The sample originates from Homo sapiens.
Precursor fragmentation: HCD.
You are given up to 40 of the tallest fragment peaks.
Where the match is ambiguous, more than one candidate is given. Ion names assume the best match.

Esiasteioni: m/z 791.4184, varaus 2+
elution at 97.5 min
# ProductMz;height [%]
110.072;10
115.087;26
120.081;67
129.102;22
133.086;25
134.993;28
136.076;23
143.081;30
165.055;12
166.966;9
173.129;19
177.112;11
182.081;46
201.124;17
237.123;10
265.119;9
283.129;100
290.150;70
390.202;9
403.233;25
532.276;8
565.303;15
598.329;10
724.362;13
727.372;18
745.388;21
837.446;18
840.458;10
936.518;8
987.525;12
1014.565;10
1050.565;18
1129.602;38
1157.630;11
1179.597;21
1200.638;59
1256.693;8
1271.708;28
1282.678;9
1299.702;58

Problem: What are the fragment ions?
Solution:
- y1 +Y, 182.081
- y2 +T, 283.129
- y6, 724.362
- y7 +I, 837.446
- y8 +V, 936.518
- y9 +N, 1050.565
- y10 +E, 1179.597
- b1 +[Carbamyl]-V, 143.081
- b2 +F, 290.150
- b3 +L, 403.233
- b4 +E, 532.276
- b6 +NV, 745.388
- b8 +IR, 1014.565
- b9 +D, 1129.602
- b9 2+, 565.303
- b10 +A, 1200.638
- b11 +V, 1299.702
- y2-H2O, 265.119
- b6-H2O, 727.372
- b7-H2O, 840.458
- b11-NH3, 1282.678
- a1, 115.087
- a11, 1271.708
- internal-VT-CO, 173.129
- internal-VT, 201.124
- internal-FLE, 390.202
- immonium F, 120.081
- immonium Y, 136.076

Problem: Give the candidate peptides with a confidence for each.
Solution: [Carbamyl]-VFLENVIRDAVTY
Est. probability: 0.99

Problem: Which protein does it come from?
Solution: Histone H4 (H4C1, P62805), residues 61 to 73.

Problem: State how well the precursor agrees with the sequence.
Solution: From the calculated m/z, 791.4172, an error of +1.5 ppm follows.